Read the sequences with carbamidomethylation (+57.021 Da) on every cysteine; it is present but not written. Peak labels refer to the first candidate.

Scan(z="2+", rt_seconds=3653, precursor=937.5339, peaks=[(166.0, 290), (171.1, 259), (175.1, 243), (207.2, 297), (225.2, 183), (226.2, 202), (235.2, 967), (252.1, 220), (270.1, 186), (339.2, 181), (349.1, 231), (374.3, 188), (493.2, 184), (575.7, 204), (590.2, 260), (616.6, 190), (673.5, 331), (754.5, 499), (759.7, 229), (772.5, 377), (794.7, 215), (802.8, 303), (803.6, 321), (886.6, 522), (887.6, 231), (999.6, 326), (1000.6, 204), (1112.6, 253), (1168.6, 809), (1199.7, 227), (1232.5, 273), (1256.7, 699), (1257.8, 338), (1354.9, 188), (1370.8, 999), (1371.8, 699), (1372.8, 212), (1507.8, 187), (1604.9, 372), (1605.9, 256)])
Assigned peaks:
175.1	y1 +R
673.5	y6
772.5	y7 +V
886.6	y8 +N
999.6	y9 +I
1112.6	y10 +L
1199.7	y11 +S
1256.7	y12 +G
1370.8	y13 +N
1507.8	y14 +H
754.5	y14 2+
1604.9	y15 +P
802.8	y15 2+
171.1	b2 +GL
270.1	b3 +V
252.1	b3-H2O
349.1	b4-H2O
339.2	a4
590.2	a6
887.6	y8 isotope
1000.6	y9 isotope
1257.8	y12 isotope
1371.8	y13 isotope
1605.9	y15 isotope
Suggested sequence: GLVPHNGSLINVGSLLQR (prob. 99%)
Modifications: none
Formula: C82H140N26O24
Precursor error: -0.1 ppm
Matched intensity: 63%
Cleavages seen: 12 of 17
Source protein: Cell cycle and apoptosis regulator protein 2 (Ccar2, Q8VDP4)
Protein positions: 800-817
Taxon: Mus musculus
Observed mass: 1873.053 Da

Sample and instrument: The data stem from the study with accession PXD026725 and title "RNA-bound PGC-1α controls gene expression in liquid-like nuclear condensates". Sample origin: Mus musculus. The peptides result from digestion with trypsin. Fragments were measured at unit resolution, so match them within 0.5 m/z.